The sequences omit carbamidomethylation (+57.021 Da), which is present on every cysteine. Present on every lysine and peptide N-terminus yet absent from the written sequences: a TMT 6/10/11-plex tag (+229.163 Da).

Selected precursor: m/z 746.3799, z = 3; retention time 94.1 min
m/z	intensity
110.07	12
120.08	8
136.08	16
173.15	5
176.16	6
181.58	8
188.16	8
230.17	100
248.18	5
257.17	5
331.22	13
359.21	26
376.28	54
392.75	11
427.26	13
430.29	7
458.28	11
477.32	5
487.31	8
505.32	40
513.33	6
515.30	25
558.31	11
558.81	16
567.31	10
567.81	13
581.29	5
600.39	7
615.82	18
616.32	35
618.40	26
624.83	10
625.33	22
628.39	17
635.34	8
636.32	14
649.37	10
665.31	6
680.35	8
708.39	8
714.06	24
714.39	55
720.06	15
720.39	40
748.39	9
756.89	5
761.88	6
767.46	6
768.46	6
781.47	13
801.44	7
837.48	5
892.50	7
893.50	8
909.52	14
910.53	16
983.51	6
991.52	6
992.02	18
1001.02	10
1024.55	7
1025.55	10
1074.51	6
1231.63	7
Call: EVGLRS[Phospho]FDDQYIEK
Match confidence: 99%
Close rivals: none
Modifications: phosphorylation on S6
Chemical formula: C91[13C]8H156N21[15N]2O33P
Mass error: -0.2 ppm
Share of listed intensity explained: 50%
Bonds covered: 11 of 13
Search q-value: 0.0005
Species: Plasmodium falciparum
Measured neutral mass: 2236.118 Da
Order not fixed by the main ion series: S6-D8
Identified fragments: 230.17 tag ion, 376.28 y1, 505.32 y2, 359.21 b1, 618.40 y3, 515.30 b3, 615.82 b9-H3PO4^2+, 628.39 b4, 136.08 Y immonium, 910.53 y5 M+1, 909.52 y5, 331.22 a1, 781.47 y4, 427.26 b6-H3PO4^2+, 392.75 b5^2+, 458.28 b2, 558.31 b8-H3PO4^2+, 487.31 a3, 120.08 F immonium, 1024.55 y6, 892.50 y5-NH3, 600.39 y3-H2O, 430.29 a2, 767.46 b5-NH3

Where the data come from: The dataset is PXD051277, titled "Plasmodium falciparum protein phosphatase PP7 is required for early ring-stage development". The biological source of the sample is Plasmodium falciparum 3D7. Experimental condition: strain: 3D7 DiCre PP7-HA:loxP; material: schizonts (saponin-lysed parasite pellet); medium: RPMI 1640 with Albumax II in human erythrocytes; extract: SMOAC phosphopeptide enrichment, basic reversed-phase fractionation; tmt channels: vehicle (DMSO) vs rapamycin-induced PP7 disruption, 5 each; fraction: fraction 4. Protein digestion was performed with trypsin. Spectra were acquired by HCD fragmentation; the instrument was Orbitrap Eclipse.